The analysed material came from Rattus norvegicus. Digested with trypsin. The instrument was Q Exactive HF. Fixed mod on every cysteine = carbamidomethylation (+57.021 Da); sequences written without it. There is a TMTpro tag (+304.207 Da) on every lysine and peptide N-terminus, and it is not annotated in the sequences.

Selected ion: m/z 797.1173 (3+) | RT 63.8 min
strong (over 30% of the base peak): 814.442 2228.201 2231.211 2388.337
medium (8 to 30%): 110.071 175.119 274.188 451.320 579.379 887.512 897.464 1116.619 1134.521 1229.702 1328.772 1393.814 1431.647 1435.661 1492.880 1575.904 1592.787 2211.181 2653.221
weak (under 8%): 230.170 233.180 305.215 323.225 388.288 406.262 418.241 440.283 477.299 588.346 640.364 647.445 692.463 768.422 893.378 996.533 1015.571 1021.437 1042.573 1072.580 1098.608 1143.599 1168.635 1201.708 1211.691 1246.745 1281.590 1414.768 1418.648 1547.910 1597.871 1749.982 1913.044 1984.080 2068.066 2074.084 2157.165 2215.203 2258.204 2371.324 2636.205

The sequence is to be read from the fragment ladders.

The precursor sits at m/z 797.1173 with charge 3+, so the neutral mass is 2388.330 Da.

Take water plus a proton (19.018) as the start and read the y series from the C-terminus:
y1 175.119: +156.101 = R
y? 588.346: +413.227 = an unread stretch
y? 814.442: +226.096 = a mass that would fit E + P
y? 1246.745: +432.303 = K(+304.21)
y? 1393.814: +147.069 = F
y? 1492.880: +99.066 = V
y? 1749.982: +257.102 = a mass that would fit A + W, or C(+57.02) + P, or E + Q
y? 1913.044: +163.062 = Y
y? 1984.080: +71.036 = A
Going from the last y ion to the whole peptide (MH+): 405.26 = T with the terminal +304.21

Stepping through the b ions from the N-terminus, beginning from a proton (1.007):
b1 406.262: +405.255 = T with the terminal +304.21
b2 477.299: +71.037 = A
b3 640.364: +163.065 = Y
b4 768.422: +128.058 = Q
b5 897.464: +129.042 = E
b6 996.533: +99.069 = V
b7 1143.599: +147.066 = F
b8 1575.904: +432.305 = K(+304.21)

Partial sequence: TAYQEVFK[226.096][413.227]R.

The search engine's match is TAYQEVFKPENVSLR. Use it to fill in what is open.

The gap of 226.096 is PE, calculated 226.095.
The gap of 413.227 is NVSL, calculated 413.227.
The peptide's calculated mass is 2388.330 Da.

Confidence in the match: 99%
Ions assigned: y_1 175.12, cleaved tag 305.22, b_1 406.26, b_2 477.30, y_5 588.35, b_3 640.36, b_4 768.42, y_7 814.44, b_5 897.46, b_6 996.53, b_13-H2O++ 1042.57, b_7 1143.60, y_8 1246.75, y_9 1393.81, y_10 1492.88, a_8 1547.91, b_8 1575.90, y_12 1749.98, y_13 1913.04, y_14 1984.08